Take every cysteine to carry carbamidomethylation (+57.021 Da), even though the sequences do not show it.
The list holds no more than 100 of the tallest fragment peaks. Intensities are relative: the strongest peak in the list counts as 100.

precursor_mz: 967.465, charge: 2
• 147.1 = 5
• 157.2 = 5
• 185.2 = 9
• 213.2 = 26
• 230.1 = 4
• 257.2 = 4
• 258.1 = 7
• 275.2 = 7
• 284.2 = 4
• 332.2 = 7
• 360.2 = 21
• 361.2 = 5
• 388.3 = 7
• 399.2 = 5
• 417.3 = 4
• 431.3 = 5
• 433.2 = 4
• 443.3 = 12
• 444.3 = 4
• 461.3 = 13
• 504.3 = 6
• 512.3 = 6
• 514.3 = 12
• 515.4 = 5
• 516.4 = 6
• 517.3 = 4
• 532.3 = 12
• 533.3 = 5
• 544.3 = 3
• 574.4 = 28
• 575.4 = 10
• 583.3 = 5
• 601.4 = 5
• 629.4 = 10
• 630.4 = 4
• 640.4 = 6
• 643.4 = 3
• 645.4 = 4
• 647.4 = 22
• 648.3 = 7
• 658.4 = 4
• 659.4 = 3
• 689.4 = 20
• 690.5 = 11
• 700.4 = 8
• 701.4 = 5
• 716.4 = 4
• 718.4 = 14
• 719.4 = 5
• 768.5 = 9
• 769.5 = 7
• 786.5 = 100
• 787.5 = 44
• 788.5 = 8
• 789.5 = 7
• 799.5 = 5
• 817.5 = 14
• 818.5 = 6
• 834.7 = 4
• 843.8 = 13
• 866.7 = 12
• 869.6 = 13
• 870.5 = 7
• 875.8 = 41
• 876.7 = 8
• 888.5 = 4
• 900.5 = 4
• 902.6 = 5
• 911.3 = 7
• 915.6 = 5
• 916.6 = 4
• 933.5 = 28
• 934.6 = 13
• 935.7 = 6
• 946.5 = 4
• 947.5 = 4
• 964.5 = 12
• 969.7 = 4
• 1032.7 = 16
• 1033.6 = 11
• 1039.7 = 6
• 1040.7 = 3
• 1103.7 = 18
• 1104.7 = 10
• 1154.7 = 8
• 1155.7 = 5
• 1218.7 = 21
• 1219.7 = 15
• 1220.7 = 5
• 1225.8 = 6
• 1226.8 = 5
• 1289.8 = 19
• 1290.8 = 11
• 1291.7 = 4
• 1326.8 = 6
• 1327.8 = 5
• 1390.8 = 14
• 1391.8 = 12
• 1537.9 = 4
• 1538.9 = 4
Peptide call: IAPDFTADAVM[+15.9949]PN[+0.9840]GEIQK
Match probability: 98%
Formula: C84H132N20O30S | Species: Toxoplasma gondii
Peak assignments: 786.5: y7+, 787.5: y7+ isotope, 875.8: y16++, 933.5: y8+, 574.4: y5+, 1218.7: y11+, 689.4: y6+, 1289.8: y12+, 1103.7: y10+, 1032.7: y9+, 1219.7: y11+ isotope, 1390.8: y13+, 934.6: y8+ isotope, 1391.8: y13+ isotope, 866.7: y16-H2O++, 1290.8: y12+ isotope, 690.5: y6+ isotope, 1033.6: y9+ isotope, 575.4: y5+ isotope, 1104.7: y10+ isotope, 185.2: b2+, 768.5: y7-H2O+, 388.3: y3+, 275.2: y2+, 516.4: a5+, 147.1: y1+, 915.6: y8-H2O+, 902.6: b9+, 257.2: y2-H2O+, 645.4: b6+, 1538.9: y14+ isotope, 1537.9: y14+, 716.4: b7+, 544.3: b5+

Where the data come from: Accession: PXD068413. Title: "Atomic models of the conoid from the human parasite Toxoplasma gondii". The sample was obtained from Toxoplasma gondii. Cryo-EM structures of the Toxoplasma gondii conoid complexes were determined and conoid proteins identified. Proteomics of isolated conoid preparations (gel-separated, pooled sections) supported protein identification; a single run is deposited. The peptides come from proteins digested with trypsin. Analysis was carried out on Orbitrap Eclipse. Low-resolution MS/MS; allow 0.5 m/z on fragment masses.